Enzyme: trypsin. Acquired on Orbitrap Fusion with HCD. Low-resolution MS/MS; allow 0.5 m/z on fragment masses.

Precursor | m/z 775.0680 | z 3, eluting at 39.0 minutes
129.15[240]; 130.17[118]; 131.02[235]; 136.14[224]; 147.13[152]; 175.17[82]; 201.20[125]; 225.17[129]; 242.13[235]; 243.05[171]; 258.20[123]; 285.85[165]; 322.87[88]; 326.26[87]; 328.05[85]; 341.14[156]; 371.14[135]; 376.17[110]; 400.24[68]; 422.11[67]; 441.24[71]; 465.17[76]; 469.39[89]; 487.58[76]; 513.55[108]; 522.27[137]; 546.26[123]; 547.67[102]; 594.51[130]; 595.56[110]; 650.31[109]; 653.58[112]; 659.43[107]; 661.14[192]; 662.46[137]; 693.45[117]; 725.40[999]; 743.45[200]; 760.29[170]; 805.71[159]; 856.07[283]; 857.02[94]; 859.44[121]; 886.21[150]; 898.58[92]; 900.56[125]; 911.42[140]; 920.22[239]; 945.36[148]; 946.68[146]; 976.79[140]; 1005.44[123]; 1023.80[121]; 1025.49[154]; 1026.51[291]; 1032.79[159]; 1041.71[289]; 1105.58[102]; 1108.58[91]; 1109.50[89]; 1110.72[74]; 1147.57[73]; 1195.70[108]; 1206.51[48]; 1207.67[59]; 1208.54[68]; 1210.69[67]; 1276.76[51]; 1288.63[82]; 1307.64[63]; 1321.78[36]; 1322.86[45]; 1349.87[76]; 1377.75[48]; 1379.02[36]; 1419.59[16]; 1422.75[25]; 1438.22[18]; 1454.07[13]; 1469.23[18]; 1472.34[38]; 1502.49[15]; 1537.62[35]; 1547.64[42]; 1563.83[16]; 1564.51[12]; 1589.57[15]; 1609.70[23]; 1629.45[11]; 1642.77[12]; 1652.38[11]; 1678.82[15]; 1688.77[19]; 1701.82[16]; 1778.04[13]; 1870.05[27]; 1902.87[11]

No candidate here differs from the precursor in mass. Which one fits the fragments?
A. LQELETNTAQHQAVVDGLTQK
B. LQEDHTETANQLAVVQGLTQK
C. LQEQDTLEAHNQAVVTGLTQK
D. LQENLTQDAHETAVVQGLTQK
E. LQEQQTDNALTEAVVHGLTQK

Choice A, LQELETNTAQHQAVVDGLTQK.

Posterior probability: 99%
Peak assignments:
1041.71,y19++
856.07,y16++
920.22,y17++
242.13,b2
661.14,y6
760.29,y7
805.71,y15++
1025.49,b19++
147.13,y1
976.79,y18++
911.42,b8-H2O or y17-H2O++
662.46,y12++
371.14,b3
225.17,b2-NH3
546.26,y5
859.44,y8
376.17,y3
1195.70,y11
1105.58,y20++
1377.75,y13-NH3
1609.70,y15
1563.83,b14